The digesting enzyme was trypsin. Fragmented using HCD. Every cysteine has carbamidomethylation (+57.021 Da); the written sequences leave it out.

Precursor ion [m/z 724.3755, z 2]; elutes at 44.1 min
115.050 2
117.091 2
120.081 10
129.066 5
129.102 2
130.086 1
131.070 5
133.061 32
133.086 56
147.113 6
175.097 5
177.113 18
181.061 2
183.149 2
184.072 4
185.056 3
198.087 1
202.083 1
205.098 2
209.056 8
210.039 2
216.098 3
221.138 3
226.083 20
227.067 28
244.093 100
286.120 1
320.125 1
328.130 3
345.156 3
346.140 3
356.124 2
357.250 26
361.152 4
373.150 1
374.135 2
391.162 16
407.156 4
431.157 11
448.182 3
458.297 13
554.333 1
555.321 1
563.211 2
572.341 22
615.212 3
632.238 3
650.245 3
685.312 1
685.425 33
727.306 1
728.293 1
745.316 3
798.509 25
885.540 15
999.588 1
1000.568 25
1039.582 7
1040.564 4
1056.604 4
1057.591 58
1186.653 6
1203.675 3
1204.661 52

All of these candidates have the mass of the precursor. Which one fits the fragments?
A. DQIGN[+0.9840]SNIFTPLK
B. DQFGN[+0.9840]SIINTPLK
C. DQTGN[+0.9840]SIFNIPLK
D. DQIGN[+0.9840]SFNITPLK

B. b and y ions with a match: 5 for A, 15 for B, 4 for C and 6 for D.

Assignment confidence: very high, 99%
Fragment matches: imm. F (120.081) | y1-H2O (129.102) | y1-NH3 (130.086) | y1 (147.113) | int. FG (205.098) | a2 (216.098) | b2-H2O (226.083) | b2-NH3 (227.067) | b2 (244.093) | int. FGN[+0.9840] (320.125) | y3 (357.250) | b3-H2O (373.150) | b3-NH3 (374.135) | b3 (391.162) | int. FGN[+0.9840]S (407.156) | b4-NH3 (431.157) | b4 (448.182) | y4 (458.297) | y5-H2O (554.333) | b5 (563.211) | y5 (572.341) | b6-H2O (632.238) | b6 (650.245) | y6 (685.425) | b7-H2O (745.316) | y7 (798.509) | y8 (885.540) | y9 (1000.568) | y10-H2O (1039.582) | y10-NH3 (1040.564) | y10 (1057.591) | y11-H2O (1186.653) | y11 (1204.661)